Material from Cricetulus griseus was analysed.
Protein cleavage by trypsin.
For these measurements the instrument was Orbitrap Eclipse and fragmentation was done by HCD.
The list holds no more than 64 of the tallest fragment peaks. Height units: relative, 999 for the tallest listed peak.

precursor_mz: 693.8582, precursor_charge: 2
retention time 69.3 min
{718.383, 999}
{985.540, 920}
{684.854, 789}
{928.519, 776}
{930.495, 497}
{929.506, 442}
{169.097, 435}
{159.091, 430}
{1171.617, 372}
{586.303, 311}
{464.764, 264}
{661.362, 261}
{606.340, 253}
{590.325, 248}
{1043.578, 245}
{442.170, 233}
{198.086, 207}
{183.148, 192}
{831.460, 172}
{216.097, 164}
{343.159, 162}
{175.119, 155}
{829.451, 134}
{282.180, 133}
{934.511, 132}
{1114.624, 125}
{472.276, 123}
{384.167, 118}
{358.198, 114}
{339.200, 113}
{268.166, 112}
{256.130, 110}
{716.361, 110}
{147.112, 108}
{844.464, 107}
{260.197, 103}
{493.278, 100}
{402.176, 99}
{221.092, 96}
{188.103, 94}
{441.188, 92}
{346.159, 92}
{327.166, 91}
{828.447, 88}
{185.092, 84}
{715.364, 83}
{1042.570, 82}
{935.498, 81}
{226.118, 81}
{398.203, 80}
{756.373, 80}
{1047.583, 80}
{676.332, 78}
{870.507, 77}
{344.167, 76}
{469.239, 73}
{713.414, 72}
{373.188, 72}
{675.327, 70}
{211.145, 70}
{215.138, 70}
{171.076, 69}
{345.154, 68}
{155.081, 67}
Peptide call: QSWGPLGASTQVR, secure, 99%
PTMs: none
Molecular formula: C60H95N19O19
Share of listed intensity explained: 57%
Cleavages seen: 8 of 12
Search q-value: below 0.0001
Neutral mass: 1385.702 Da
Order not shown by the fragments: Q1-S2, S9-V12
Peak labels: 175.119: y1 | 590.325: y5 | 661.362: y6 | 718.383: y7 | 831.460: y8 | 928.519: y9 | 464.764: y9^2+ | 985.540: y10 | 493.278: y10^2+ | 1171.617: y11 | 216.097: b2 | 402.176: b3 | 198.086: b2-18 | 384.167: b3-18 | 441.188: b4-18 | 442.170: b4-17 | 188.103: a2 | 684.854: prec-18^2+ | 155.081: internal GP | 183.148: internal PL-28 | 211.145: internal PL | 268.166: internal GPL | 339.200: internal PLGA | 159.091: imm. W
Likely co-fragmented peptide: SSPAITLENPDIK (2+), giving 147.112: y1 | 260.197: y2 | 343.159: b4 | 472.276: y4 | 715.364: y6 | 828.447: y7 | 1042.570: y9